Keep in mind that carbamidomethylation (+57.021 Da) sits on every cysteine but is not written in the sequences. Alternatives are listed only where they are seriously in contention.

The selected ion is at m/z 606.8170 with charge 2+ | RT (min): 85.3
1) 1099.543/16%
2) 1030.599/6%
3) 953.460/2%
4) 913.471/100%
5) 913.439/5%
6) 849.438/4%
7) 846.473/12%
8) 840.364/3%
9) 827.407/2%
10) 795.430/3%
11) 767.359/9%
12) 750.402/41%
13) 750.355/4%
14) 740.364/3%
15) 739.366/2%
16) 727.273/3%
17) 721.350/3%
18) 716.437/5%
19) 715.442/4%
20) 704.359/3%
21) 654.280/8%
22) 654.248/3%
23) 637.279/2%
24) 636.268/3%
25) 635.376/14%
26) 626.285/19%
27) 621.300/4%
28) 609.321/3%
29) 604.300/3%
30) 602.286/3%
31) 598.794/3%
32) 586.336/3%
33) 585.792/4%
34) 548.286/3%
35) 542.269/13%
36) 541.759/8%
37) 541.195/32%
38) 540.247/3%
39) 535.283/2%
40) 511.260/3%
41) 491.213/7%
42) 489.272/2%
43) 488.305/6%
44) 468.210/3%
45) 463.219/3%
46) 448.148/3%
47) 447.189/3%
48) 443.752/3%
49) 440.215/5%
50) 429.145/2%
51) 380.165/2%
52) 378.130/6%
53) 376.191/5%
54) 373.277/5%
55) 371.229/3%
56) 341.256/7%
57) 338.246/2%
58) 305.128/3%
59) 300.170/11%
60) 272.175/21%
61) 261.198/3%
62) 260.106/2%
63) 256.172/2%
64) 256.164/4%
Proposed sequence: LWYDFDLLK
Chance of being right: 50%
Also possible: IWYDFDLLK (confidence 50%)
These differ only by I and L, which have the same mass.
Observed mass: 1211.619 Da
Labelled peaks, assuming the first:
1) 1099.543/16% "y8"
2) 1030.599/6% "?"
3) 953.460/2% "?"
4) 913.471/100% "y7"
5) 913.439/5% "?"
6) 849.438/4% "?"
7) 846.473/12% "?"
8) 840.364/3% "b6"
9) 827.407/2% "?"
10) 795.430/3% "?"
11) 767.359/9% "?"
12) 750.402/41% "y6"
13) 750.355/4% "?"
14) 740.364/3% "?"
15) 739.366/2% "?"
16) 727.273/3% "?"
17) 721.350/3% "?"
18) 716.437/5% "?"
19) 715.442/4% "?"
20) 704.359/3% "?"
21) 654.280/8% "?"
22) 654.248/3% "?"
23) 637.279/2% "?"
24) 636.268/3% "?"
25) 635.376/14% "y5"
26) 626.285/19% "?"
27) 621.300/4% "?"
28) 609.321/3% "?"
29) 604.300/3% "?"
30) 602.286/3% "?"
31) 598.794/3% "?"
32) 586.336/3% "?"
33) 585.792/4% "?"
34) 548.286/3% "?"
35) 542.269/13% "?"
36) 541.759/8% "y8-NH3²⁺"
37) 541.195/32% "internal YDFD"
38) 540.247/3% "?"
39) 535.283/2% "?"
40) 511.260/3% "?"
41) 491.213/7% "internal DFDL"
42) 489.272/2% "internal FDLL"
43) 488.305/6% "y4"
44) 468.210/3% "?"
45) 463.219/3% "?"
46) 448.148/3% "?"
47) 447.189/3% "?"
48) 443.752/3% "?"
49) 440.215/5% "?"
50) 429.145/2% "?"
51) 380.165/2% "?"
52) 378.130/6% "internal DFD"
53) 376.191/5% "?"
54) 373.277/5% "y3"
55) 371.229/3% "?"
56) 341.256/7% "?"
57) 338.246/2% "?"
58) 305.128/3% "?"
59) 300.170/11% "b2"
60) 272.175/21% "a2"
61) 261.198/3% "?"
62) 260.106/2% "?"
63) 256.172/2% "?"
64) 256.164/4% "?"

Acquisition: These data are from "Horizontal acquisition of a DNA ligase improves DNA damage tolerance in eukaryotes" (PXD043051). Sampled organism(s): Adineta vaga. The digest was prepared with trypsin. Which instrument? timsTOF Pro.